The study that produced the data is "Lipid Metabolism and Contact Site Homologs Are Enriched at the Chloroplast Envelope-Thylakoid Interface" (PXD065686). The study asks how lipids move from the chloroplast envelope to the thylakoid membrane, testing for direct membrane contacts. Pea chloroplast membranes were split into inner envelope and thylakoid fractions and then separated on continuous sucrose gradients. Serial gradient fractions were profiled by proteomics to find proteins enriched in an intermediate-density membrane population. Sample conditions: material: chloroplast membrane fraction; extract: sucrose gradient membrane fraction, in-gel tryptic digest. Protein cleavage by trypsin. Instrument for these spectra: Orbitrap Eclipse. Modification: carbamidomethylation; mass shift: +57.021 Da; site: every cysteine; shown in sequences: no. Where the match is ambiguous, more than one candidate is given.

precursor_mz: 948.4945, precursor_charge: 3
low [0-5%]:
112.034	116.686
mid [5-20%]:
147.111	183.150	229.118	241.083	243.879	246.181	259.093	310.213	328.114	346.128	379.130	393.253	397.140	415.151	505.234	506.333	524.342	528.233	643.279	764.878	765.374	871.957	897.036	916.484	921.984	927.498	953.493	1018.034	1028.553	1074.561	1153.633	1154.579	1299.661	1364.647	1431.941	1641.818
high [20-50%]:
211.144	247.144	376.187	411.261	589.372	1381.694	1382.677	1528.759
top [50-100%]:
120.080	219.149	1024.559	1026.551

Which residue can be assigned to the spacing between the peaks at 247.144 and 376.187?
Spacing 129.043 -> glutamate (E), residue mass 129.043.

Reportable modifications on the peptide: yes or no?
No, none.

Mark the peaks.
147.111,y1
246.181,y2
589.372,y5
927.498,y8
1024.559,y9
1381.694,y12
1528.759,y13
764.878,y13^2
1641.818,y14
871.957,y15^2
1026.551,y18^2
247.144,b2
376.187,b3
505.234,b4
1299.661,b23^2
1364.647,y12-NH3
1018.034,y18-NH3^2
1074.561,y19-NH3^2
219.149,a2
183.150,internal IP-CO
211.144,internal IP
229.118,internal VE
241.083,internal EE-H2O
259.093,internal EE
310.213,internal PLV
328.114,internal EES-H2O
346.128,internal EES
411.261,internal SIPL
524.342,internal PLVTI
120.080,imm(F)
765.374,y13^2 M+1

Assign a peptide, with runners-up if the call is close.
FVEESSIPLVTIFNNEPSNHPFVVK (0.99)